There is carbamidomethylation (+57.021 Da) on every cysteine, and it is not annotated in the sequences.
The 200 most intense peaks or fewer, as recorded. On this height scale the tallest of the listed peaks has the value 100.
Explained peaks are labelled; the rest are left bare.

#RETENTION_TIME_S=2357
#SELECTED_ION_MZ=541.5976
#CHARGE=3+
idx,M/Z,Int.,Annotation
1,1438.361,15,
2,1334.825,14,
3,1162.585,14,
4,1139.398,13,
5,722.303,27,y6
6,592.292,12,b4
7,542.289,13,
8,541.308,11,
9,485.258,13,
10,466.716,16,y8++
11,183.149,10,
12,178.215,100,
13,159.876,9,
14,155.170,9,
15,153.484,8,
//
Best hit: K(gg)PDHVPISSEDER (very likely)
PTMs: a diglycine remnant of ubiquitin on K1
Elemental formula: C67H107N21O26
Theoretical neutral mass: 1621.7696 Da
Precursor mass error: +0.8 ppm
Explained intensity: 19%
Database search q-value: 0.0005
From protein: Ubiquitin-like modifier-activating enzyme 6 (UBA6, A0AVT1)
Organism: Homo sapiens
Precursor neutral mass: 1621.771 Da

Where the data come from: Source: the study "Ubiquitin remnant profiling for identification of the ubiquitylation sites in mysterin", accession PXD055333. Derived from Homo sapiens. The sample: strain: HEK293T; material: cells; extract: K-ε-GG ubiquitin remnant peptide enrichment. The sample was digested using trypsin. Run on Orbitrap Fusion Lumos, fragmented with HCD.